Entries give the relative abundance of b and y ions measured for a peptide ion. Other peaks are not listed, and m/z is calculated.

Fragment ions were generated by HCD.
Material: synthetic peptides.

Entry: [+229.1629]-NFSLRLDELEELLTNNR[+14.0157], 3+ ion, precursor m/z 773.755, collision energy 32
1. 189.135; 1800 "y1"
2. 303.178; 1200 "y2"
3. 344.213; 600 "b1"
4. 417.220; 500 "y3"
5. 424.253; 1300 "b5++"
6. 480.795; 300 "b6++"
7. 491.282; 300 "b2"
8. 518.268; 1800 "y4"
9. 538.309; 9999 "b7++"
10. 578.314; 500 "b3"
11. 602.830; 2500 "b8++"
12. 631.352; 1700 "y5"
13. 659.372; 900 "b9++"
14. 691.398; 600 "b4"
15. 723.893; 2900 "b10++"
16. 744.436; 1800 "y6"
17. 788.414; 3601 "b11++"
18. 814.934; 200 "y13++"
19. 844.956; 2700 "b12++"
20. 871.476; 300 "y14++"
21. 873.479; 1800 "y7"
22. 901.498; 1600 "b13++"
23. 914.992; 300 "y15++"
24. 952.022; 500 "b14++"
25. 988.526; 400 "y16++"
26. 1002.521; 1000 "y8"
27. 1009.044; 600 "b15++"
28. 1066.065; 900 "b16++"
29. 1115.605; 800 "y9"
30. 1244.648; 1800 "y10"
31. 1359.675; 300 "y11"
32. 1472.759; 300 "y12"

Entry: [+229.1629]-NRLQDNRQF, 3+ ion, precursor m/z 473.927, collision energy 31
1. 166.086; 1400 "y1"
2. 250.661; 1400 "b2++"
3. 371.232; 1200 "b4++"
4. 428.746; 9999 "b5++"
5. 450.246; 800 "y3"
6. 485.767; 1999 "b6++"
7. 563.818; 2900 "b7++"
8. 564.289; 7499 "y4"
9. 679.316; 3401 "y5"
10. 807.374; 1400 "y6"
11. 920.458; 900 "y7"

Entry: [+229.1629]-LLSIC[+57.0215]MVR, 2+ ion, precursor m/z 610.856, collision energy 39
1. 175.119; 9999 "y1"
2. 274.187; 800 "y2"
3. 343.254; 6699 "b1"
4. 405.228; 800 "y3"
5. 456.338; 2800 "b2"
6. 543.370; 4499 "b3"
7. 565.258; 800 "y4"
8. 656.454; 4399 "b4"
9. 678.343; 700 "y5"
10. 765.375; 2600 "y6"
11. 816.485; 4699 "b5"
12. 878.459; 3999 "y7"
13. 947.526; 2300 "b6"
14. 1046.594; 1100 "b7"

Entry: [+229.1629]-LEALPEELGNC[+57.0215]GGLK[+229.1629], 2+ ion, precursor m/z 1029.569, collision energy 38
1. 343.254; 2900 "b1"
2. 376.276; 3701 "y1"
3. 472.297; 7900 "b2"
4. 489.360; 900 "y2"
5. 543.334; 9999 "b3"
6. 546.381; 1100 "y3"
7. 603.403; 1500 "y4"
8. 656.418; 5097 "b4"
9. 753.471; 100 "b5"
10. 763.433; 1000 "y5"
11. 877.476; 500 "y6"
12. 882.513; 400 "b6"
13. 934.498; 1200 "y7"
14. 1011.556; 600 "b7"
15. 1047.582; 700 "y8"
16. 1124.640; 200 "b8"
17. 1176.624; 400 "y9"
18. 1295.704; 100 "b10"
19. 1305.667; 200 "y10"
20. 1402.720; 1899 "y11"
21. 1515.804; 100 "y12"
22. 1586.841; 100 "y13"

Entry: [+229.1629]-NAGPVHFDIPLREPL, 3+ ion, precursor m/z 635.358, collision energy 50
1. 132.102; 300 "y1"
2. 229.155; 1100 "y2"
3. 344.213; 3701 "b1"
4. 403.230; 300 "b6++"
5. 415.250; 4099 "b2"
6. 472.272; 9999 "b3"
7. 514.298; 300 "y4"
8. 534.277; 300 "b8++"
9. 569.324; 1999 "b4"
10. 627.382; 200 "y5"
11. 668.393; 2099 "b5"
12. 724.435; 1100 "y6"
13. 837.519; 600 "y7"